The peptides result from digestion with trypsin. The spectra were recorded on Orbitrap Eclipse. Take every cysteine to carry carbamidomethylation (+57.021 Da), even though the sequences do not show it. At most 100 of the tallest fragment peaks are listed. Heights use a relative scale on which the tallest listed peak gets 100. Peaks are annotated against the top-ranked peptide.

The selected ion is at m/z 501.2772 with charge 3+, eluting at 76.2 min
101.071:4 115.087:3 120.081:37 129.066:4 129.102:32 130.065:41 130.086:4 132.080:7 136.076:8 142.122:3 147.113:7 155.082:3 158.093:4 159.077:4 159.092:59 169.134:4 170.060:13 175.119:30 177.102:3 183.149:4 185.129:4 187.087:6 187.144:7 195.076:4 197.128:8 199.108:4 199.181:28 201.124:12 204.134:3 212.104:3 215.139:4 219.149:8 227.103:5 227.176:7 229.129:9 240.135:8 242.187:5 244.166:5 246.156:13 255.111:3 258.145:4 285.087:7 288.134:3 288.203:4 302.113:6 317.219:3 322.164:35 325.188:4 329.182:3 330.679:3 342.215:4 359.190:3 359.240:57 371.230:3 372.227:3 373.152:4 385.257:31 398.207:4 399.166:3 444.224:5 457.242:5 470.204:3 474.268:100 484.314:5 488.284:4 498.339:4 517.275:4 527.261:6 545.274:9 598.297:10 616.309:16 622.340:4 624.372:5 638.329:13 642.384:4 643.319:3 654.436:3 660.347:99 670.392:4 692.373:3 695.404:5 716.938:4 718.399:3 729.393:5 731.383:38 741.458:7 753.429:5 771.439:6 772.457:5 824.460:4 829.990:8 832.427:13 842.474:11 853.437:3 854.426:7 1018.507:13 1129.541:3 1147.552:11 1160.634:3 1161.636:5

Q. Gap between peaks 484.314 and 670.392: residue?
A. Observed difference: 186.078. Matching residue: tryptophan (W). Residue mass: 186.079.

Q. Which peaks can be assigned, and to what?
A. 175.119 is y1 +R, 246.156 is y2 +A, 359.240 is y3 +I, 474.268 is y4 +D, 660.347 is y5 +W, 330.679 is y5++, 731.383 is y6 +A, 832.427 is y7 +T, 1018.507 is y8 +W, 1147.552 is y9 +E, 638.329 is y10++ +K, 227.176 is b2 +LI, 484.314 is b4 +KE, 670.392 is b5 +W, 771.439 is b6 +T, 842.474 is b7 +A, 158.093 is y1-NH3, 229.129 is y2-NH3, 342.215 is y3-NH3, 457.242 is y4-NH3, 643.319 is y5-NH3, 322.164 is y5-NH3++, 1129.541 is y9-H2O, 169.134 is b3-H2O++, 753.429 is b6-H2O, 824.460 is b7-H2O, 199.181 is a2, 185.129 is IA internal, 240.135 is KE-H2O internal, 242.187 is IK internal, 258.145 is KE internal, 288.134 is WT internal, 302.113 is WD internal, 371.230 is IKE internal, 373.152 is AWD internal, 444.224 is KEW internal, 545.274 is KEWT internal, 159.092 is imm. W

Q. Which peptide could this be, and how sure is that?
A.
#1 LIKEWTAWDIAR (confidence 99%)